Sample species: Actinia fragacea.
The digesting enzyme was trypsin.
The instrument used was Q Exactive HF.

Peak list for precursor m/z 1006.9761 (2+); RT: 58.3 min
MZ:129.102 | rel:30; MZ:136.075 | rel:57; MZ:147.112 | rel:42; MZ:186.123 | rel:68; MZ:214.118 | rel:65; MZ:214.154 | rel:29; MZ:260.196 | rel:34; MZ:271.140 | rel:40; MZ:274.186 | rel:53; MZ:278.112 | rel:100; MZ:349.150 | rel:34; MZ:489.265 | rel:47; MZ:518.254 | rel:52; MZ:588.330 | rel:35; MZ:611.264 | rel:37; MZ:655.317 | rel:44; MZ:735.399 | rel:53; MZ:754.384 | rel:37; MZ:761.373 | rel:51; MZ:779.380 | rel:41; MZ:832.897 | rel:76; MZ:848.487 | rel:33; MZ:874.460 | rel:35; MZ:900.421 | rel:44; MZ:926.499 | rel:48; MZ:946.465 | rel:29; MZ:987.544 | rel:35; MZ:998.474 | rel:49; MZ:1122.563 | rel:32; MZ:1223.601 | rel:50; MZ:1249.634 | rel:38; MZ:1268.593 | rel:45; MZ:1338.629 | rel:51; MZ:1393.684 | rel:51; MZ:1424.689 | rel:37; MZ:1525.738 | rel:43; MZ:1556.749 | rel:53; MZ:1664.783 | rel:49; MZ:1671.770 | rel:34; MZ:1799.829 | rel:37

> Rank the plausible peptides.
NVGADYGSFDILKDDEVR, 0.90

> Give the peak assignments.
  186.12 a2
  214.12 b2
  136.08 Imm-Y
  274.19 y2
  1556.75 y13
  518.25 y4
  1393.68 y12
  761.37 y6
  998.47 p-NH3++
  489.27 internal FDIL
  900.42 y16++
  271.14 b3
  1249.63 y10
  1799.83 y16
  874.46 y7
  987.54 y8
  1671.77 y14

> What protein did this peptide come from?
Glutaredoxin-3-like (LOC116308978, A0A6P8JCN5, Actinia tenebrosa), residues 183 to 200.

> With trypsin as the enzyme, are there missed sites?
Missed cleavage count: 1; located after K13.

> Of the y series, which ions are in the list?
y2, y4, y6, y7, y8, y10, y12, y13, y14 and y16.

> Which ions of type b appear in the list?
b2 and b3.